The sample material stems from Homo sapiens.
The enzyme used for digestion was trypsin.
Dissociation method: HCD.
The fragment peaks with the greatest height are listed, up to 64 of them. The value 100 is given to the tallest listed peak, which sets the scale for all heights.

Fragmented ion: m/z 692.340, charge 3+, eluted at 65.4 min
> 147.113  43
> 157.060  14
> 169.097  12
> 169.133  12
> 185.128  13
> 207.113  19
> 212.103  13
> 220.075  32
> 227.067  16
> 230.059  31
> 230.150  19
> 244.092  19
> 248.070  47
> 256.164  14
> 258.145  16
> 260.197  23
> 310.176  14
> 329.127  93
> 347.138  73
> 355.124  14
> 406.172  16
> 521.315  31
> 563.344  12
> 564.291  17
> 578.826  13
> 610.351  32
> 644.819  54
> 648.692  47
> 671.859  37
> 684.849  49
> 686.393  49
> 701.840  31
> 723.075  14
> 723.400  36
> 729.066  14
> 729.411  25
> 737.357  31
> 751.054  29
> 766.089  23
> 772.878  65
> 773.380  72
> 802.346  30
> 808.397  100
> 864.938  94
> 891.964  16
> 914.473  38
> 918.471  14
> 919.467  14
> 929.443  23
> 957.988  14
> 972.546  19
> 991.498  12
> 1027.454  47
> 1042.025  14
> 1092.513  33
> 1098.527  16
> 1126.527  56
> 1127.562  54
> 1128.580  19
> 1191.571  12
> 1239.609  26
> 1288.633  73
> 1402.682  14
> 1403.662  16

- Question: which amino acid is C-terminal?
  It is lysine (K).

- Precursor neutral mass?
  (m/z − 1.00728) × 3 = 2073.998 Da.

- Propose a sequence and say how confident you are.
  C(+57.02)SVLAAANPVYGRYDQYK 0.99

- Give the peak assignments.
  808.397 is y14++, 864.938 is y15++, 329.127 is b3-H2O, 1288.633 is y10, 347.138 is b3, 773.380 is y13++ iso1, 772.878 is y13++, 644.819 is y10++, 248.070 is b2, 147.113 is y1, 914.473 is y16++, 1092.513 is y8, 220.075 is a2, 737.357 is y12++, 701.840 is y11++, 230.059 is b2-H2O, 929.443 is y7, 244.092 is int(DQ), 310.176 is y2, 1402.682 is y11, 957.988 is y17++, 256.164 is int(LAA), 185.128 is int(LA), 212.103 is int(NP), 1191.571 is y9

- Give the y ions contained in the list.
  y1, y2, y7, y8, y9, y10, y11, y12, y13, y14, y15, y16 and y17.

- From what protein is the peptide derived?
  DNA replication licensing factor MCM3 (MCM3, P25205), residues 446 to 463.

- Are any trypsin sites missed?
  1, namely after R13.

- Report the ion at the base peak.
  m/z 808.397 is assigned as y14++, that is, the last 14 residues (AAANPVYGRYDQYK), charge 2+.